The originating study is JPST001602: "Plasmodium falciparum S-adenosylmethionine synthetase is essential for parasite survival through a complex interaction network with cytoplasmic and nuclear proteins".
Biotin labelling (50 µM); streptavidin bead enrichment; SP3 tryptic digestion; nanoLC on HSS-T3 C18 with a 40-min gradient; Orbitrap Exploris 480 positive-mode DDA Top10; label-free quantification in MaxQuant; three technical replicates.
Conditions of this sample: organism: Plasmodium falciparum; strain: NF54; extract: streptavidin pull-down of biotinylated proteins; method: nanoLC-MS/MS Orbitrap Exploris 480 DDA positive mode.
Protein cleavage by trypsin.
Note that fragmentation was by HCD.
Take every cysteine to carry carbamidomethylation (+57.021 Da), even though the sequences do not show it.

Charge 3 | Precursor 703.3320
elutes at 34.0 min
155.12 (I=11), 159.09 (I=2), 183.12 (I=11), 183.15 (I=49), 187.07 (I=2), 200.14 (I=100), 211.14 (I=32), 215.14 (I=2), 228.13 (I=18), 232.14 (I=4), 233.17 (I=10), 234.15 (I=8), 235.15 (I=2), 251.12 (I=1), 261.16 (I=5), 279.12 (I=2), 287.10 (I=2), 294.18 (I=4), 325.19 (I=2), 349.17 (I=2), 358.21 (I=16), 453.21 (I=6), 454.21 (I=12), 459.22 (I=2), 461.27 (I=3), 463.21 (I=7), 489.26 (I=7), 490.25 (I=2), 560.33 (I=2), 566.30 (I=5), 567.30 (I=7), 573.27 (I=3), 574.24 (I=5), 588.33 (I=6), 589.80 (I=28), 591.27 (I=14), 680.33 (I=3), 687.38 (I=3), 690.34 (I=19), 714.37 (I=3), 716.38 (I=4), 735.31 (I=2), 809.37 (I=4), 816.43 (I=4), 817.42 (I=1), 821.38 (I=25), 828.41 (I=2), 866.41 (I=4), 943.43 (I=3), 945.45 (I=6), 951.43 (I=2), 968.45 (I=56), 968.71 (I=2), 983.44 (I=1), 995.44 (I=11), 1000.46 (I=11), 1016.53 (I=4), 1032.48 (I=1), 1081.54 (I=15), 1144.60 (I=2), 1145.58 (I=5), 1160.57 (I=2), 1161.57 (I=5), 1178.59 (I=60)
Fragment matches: 294.18 y2, 454.21 y3, 567.30 y4, 714.37 y5, 828.41 y6, 943.43 y7, 1000.46 y8, 453.21 b4, 566.30 b5, 680.33 b6, 809.37 b7, 866.41 b8, 995.44 b9, 349.17 y5-NH3(2+), 463.21 y7-H2O(2+)
Candidate sequences:
* SDIHINEGELGDNFICFK, probability 0.90
Chemical formula: C92H138N24O31S; Calculated mass: 2106.9681 Da; Mass error: +2.9 ppm; Intensity explained: 13%; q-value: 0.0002; Measured neutral mass: 2106.974 Da; Order taken from the database: S1-H4, F17-K18
Another precursor seems to contribute: NIPLFMVQNDSK [z=2] - 228.13 b2, 234.15 y2, 325.19 b3, 591.27 y5, 690.34 y6, 716.38 b6, 821.38 y7, 968.45 y8, 1081.54 y9, 1178.59 y10